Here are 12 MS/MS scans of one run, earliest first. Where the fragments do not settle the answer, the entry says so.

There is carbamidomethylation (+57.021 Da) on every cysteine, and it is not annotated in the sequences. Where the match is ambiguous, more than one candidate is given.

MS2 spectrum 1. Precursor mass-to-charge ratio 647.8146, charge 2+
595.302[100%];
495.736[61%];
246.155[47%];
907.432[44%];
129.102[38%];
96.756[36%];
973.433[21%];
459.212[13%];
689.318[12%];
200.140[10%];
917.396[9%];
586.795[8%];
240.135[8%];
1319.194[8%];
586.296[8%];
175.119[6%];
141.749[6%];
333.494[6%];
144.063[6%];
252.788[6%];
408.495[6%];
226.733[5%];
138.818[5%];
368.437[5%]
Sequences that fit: no peptide assigned
Precursor neutral mass: 1293.615 Da

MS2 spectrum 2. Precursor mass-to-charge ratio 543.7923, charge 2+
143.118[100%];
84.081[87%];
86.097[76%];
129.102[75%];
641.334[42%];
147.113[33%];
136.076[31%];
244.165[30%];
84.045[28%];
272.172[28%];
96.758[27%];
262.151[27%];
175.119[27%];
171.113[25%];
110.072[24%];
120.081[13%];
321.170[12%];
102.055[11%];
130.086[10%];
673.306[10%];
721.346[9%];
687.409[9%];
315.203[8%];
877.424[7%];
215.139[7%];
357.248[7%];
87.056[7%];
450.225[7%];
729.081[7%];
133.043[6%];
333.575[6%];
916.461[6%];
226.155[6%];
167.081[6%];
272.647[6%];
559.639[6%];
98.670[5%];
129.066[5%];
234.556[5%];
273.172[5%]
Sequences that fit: {"GINDSKDLPK": "80%"}
Precursor neutral mass: 1085.570 Da
Fragment ions: a2 = 143.118, imm K-NH3 = 84.081, imm L/I = 86.097, y1-H2O = 129.102, y1 = 147.113, y2 = 244.165, b2 = 171.113, y1-NH3 = 130.086, y6 = 687.409, y3 = 357.248, imm N = 87.056, y8-NH3(2+) = 450.225, y8 = 916.461, y2-H2O = 226.155

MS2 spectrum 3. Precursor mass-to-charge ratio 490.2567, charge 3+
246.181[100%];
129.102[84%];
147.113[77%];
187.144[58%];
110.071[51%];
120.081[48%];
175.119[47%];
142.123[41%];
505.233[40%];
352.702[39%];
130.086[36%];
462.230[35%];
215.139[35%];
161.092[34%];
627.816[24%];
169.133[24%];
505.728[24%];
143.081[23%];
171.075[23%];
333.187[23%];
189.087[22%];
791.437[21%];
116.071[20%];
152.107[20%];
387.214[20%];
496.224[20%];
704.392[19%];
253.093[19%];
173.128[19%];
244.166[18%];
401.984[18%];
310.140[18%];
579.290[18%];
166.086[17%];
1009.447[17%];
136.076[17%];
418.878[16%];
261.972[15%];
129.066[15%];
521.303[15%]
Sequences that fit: {"LTPPDHHGGPVDVK": "80%"}
Precursor neutral mass: 1467.748 Da
Fragment ions: y2 = 246.181, y1-H2O = 129.102, y1 = 147.113, a2 = 187.144, imm H = 110.071, y1-NH3 = 130.086, b2 = 215.139, y12(2+) = 627.816, int. PPD = 310.140, y11(2+) = 579.290, y12(3+) = 418.878

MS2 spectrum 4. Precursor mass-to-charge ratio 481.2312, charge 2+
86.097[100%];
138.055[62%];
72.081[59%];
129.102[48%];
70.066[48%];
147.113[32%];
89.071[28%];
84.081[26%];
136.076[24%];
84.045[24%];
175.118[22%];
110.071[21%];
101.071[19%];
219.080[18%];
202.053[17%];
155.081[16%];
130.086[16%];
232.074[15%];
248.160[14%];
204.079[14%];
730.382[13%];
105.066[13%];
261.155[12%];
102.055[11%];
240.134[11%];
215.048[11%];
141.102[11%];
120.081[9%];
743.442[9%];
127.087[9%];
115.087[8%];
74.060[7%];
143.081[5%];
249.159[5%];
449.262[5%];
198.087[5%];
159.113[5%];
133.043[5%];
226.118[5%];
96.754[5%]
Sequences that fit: {"ACGPAWTAK": "45%"}
Precursor neutral mass: 960.448 Da
Fragment ions: y1-H2O = 129.102, imm P = 70.066, y1 = 147.113, imm K-NH3 = 84.081, y1-NH3 = 130.086, b2 = 232.074, a2 = 204.079, y7 = 730.382, imm T = 74.060, imm C(cam) = 133.043

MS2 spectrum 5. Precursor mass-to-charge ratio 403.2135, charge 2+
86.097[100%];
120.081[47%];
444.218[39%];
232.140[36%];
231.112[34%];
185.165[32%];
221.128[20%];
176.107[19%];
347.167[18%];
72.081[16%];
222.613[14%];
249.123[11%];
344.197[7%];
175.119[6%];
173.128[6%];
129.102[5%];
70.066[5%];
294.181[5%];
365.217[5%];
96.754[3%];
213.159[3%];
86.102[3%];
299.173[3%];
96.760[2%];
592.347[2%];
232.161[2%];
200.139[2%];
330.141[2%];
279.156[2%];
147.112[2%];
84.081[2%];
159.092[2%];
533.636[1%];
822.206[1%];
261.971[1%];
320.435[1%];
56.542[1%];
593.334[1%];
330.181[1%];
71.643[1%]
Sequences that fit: unassigned
Precursor neutral mass: 804.412 Da

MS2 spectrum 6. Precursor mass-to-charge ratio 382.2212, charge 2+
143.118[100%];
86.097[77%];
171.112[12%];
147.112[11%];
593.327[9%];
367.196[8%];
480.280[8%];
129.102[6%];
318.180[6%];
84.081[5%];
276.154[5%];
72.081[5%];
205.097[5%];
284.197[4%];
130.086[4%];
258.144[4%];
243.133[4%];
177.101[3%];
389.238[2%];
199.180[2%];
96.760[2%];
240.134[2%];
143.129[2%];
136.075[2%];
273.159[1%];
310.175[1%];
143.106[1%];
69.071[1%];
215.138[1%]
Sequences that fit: {"GLGFLEK": "60%"}
Precursor neutral mass: 762.428 Da
Fragment ions: a2 = 143.118, imm L/I = 86.097, b2 = 171.112, y1 = 147.112, y5 = 593.327, y1-H2O = 129.102, int. LGF = 318.180, imm K-NH3 = 84.081, y2 = 276.154, int. GF = 205.097, y1-NH3 = 130.086, y2-H2O = 258.144, int. LE = 243.133, int. GF-CO = 177.101, y3 = 389.238, int. LE-CO = 215.138

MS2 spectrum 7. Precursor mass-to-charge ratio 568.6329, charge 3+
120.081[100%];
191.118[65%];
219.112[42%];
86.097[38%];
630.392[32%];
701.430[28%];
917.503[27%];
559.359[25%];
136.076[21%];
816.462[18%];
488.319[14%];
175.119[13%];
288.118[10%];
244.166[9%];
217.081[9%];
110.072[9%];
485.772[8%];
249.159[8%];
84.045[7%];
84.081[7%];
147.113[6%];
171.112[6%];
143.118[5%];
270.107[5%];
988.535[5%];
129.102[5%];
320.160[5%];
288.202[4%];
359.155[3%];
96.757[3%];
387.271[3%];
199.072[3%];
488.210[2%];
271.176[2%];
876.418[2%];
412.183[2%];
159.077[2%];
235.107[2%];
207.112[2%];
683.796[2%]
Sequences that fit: unidentified
Precursor neutral mass: 1702.877 Da
Part of the spectrum fits: FATDAAATVLR/2 at m/z 568.31, with y1 = 175.119, b2 = 219.112, y2 = 288.202, b3 = 320.160, y3 = 387.271, y4 = 488.319, y5 = 559.359, y6 = 630.392, y7 = 701.430, y8 = 816.462, y9 = 917.503, y10 = 988.535

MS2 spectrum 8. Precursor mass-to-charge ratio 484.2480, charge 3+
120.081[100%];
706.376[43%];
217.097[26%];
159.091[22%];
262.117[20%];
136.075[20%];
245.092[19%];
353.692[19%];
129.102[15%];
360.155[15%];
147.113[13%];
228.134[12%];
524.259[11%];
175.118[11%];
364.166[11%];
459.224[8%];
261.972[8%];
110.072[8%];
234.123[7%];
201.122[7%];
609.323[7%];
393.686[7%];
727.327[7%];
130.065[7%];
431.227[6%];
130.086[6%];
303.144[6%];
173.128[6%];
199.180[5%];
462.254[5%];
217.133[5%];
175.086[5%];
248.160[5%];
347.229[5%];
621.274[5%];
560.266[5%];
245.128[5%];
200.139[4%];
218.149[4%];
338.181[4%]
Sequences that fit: no confident match
Precursor neutral mass: 1449.722 Da

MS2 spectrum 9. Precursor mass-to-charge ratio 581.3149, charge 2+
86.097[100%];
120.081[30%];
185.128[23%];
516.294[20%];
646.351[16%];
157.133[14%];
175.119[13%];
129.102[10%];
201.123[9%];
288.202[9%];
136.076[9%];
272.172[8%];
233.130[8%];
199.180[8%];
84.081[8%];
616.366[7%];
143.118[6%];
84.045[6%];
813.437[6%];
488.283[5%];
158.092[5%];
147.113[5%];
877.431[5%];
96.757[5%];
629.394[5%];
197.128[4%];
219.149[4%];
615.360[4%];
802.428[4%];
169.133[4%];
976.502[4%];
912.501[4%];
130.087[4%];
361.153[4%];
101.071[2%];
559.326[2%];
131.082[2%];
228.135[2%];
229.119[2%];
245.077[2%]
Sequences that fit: {"M[Oxidation]LVDALLADGK": "40%"}
Precursor neutral mass: 1160.615 Da
Fragment ions: imm L/I = 86.097, y1-H2O = 129.102, a2 = 233.130, imm K-NH3 = 84.081, y6 = 616.366, y1 = 147.113, b2-CH4SO = 197.128, y8 = 802.428, y1-NH3 = 130.087

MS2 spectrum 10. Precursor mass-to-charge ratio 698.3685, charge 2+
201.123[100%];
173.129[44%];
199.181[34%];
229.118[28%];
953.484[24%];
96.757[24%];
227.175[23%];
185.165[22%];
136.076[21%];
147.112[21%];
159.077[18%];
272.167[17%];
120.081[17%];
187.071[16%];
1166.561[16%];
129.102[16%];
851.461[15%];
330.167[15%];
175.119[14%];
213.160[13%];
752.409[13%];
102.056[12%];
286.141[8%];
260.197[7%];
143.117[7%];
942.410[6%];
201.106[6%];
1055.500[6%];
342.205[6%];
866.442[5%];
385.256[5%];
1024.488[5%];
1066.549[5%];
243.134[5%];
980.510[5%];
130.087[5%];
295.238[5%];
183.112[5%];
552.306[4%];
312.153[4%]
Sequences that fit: {"SLEISNPYGLFR": "95%"}
Mass error: +2.2 ppm
Intensity explained: 44%
Bonds covered: 5 of 11
Precursor neutral mass: 1394.722 Da
Fragment ions: b2 = 201.123, a2 = 173.129, y8 = 953.484, imm Y = 136.076, imm F = 120.081, b3 = 330.167, y1 = 175.119, y6 = 752.409, imm E = 102.056, int. LE = 243.134, b2-H2O = 183.112, b3-H2O = 312.153

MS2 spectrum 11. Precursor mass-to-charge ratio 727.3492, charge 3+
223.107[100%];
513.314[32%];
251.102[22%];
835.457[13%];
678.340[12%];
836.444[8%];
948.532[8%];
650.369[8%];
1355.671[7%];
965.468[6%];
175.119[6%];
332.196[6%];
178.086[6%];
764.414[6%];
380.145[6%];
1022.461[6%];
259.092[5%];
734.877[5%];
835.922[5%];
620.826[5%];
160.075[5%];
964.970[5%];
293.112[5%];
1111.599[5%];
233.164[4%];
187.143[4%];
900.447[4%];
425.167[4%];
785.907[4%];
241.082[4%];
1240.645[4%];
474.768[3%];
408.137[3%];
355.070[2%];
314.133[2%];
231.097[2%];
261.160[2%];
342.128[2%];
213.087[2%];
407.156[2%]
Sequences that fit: no peptide assigned
Precursor neutral mass: 2179.026 Da

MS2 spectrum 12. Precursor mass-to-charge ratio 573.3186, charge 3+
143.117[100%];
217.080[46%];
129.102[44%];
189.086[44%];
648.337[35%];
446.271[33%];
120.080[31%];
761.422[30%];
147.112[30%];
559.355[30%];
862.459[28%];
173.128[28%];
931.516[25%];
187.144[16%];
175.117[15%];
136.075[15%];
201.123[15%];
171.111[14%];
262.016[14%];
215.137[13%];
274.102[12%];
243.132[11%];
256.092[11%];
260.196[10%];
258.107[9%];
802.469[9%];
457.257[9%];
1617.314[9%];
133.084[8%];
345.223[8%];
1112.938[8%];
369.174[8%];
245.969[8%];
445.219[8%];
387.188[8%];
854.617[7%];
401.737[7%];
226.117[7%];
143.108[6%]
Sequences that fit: {"GIGSELVSLTIEQMIK": "90%"}
Mass error: +0.5 ppm
Intensity explained: 42%
Bonds covered: 6 of 15
Precursor neutral mass: 1716.934 Da
Fragment ions: a2 = 143.117, y1-H2O = 129.102, y5 = 648.337, y6 = 761.422, y1 = 147.112, y7 = 862.459, b2 = 171.111, int. GSE = 274.102, int. GSE-H2O = 256.092, y2 = 260.196, int. IGSE = 387.188

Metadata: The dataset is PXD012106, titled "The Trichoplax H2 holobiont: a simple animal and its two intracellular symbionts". Species of origin: Trichoplax sp. H2. Recorded for this sample: material: whole animals. The protein sample was treated with trypsin for digestion. Mass spectrometer: Q Exactive. Fragmentation method: HCD.